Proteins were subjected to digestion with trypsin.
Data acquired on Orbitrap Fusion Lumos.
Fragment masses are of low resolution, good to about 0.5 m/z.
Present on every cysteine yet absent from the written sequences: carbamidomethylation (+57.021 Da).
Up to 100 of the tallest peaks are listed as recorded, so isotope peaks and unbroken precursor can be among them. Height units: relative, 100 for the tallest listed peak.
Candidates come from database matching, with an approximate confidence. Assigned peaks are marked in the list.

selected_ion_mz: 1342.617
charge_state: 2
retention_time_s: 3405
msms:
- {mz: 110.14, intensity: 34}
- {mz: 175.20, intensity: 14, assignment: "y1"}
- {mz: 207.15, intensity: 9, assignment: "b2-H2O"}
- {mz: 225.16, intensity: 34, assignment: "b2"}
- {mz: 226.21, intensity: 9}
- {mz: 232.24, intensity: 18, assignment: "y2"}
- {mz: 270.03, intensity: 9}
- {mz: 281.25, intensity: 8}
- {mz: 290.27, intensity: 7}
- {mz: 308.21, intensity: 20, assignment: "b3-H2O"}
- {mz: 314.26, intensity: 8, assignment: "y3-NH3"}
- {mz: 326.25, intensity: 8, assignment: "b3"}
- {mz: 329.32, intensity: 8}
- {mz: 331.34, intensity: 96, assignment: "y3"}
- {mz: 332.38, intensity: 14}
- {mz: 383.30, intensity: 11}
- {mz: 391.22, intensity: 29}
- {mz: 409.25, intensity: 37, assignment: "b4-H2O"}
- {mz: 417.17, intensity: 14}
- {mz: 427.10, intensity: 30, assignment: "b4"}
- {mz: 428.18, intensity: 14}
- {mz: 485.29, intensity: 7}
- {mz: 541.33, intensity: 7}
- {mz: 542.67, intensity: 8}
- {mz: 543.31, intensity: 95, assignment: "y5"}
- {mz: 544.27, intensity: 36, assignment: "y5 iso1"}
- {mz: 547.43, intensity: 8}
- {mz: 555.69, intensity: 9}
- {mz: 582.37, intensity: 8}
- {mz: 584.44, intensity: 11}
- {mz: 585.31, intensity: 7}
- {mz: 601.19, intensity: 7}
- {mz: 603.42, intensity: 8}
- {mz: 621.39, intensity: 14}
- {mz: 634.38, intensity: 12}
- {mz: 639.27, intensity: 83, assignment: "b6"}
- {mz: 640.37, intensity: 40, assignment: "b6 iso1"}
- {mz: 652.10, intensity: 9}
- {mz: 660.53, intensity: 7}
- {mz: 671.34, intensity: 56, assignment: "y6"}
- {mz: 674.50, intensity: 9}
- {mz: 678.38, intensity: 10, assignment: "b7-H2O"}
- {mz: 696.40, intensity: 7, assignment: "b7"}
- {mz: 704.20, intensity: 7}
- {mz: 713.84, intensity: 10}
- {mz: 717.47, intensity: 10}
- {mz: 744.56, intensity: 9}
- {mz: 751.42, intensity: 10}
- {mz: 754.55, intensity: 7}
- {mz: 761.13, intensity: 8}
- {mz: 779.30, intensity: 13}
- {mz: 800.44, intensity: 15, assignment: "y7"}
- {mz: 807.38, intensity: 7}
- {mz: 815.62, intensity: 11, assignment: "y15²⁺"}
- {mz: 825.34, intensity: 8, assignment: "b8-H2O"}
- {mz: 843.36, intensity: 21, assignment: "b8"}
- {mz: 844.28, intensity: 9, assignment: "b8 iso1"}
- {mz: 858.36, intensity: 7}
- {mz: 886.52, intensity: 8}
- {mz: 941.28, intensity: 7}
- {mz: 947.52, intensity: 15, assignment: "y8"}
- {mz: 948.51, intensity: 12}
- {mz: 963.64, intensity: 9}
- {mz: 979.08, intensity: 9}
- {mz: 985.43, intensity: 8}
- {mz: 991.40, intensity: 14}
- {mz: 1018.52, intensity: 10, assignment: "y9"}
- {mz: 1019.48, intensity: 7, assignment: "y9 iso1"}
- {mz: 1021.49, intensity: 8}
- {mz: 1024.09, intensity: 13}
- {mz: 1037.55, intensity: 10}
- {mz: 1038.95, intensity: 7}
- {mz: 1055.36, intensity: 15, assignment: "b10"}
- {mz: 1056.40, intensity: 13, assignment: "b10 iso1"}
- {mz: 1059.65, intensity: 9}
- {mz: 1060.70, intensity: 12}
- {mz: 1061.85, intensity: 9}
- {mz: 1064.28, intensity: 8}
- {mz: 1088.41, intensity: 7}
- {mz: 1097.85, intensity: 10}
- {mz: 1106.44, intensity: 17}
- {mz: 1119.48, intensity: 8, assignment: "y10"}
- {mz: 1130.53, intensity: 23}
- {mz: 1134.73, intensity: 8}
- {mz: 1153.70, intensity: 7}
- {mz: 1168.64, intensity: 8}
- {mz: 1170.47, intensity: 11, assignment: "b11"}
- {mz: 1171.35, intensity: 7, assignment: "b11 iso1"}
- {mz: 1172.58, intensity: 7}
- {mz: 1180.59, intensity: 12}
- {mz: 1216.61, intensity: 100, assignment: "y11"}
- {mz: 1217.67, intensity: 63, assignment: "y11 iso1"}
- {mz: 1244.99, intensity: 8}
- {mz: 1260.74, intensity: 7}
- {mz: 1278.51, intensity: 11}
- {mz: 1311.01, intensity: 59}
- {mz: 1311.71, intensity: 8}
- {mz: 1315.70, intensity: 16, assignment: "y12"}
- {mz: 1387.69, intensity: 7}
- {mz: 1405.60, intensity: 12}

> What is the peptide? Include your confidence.
HSTTPDGM[+15.9949]PDDQAVPTAFEKPDVGR (near certain, 99%)

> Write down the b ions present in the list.
b2, b3, b4, b6, b7, b8, b10 and b11.

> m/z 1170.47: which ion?
m/z 1170.47 is due to b11, that is, the first 11 residues (HSTTPDGMPDD), charge 1+.

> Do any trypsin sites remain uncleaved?
No site was missed.

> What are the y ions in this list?
y1, y2, y3, y5, y6, y7, y8, y9, y10, y11, y12 and y15.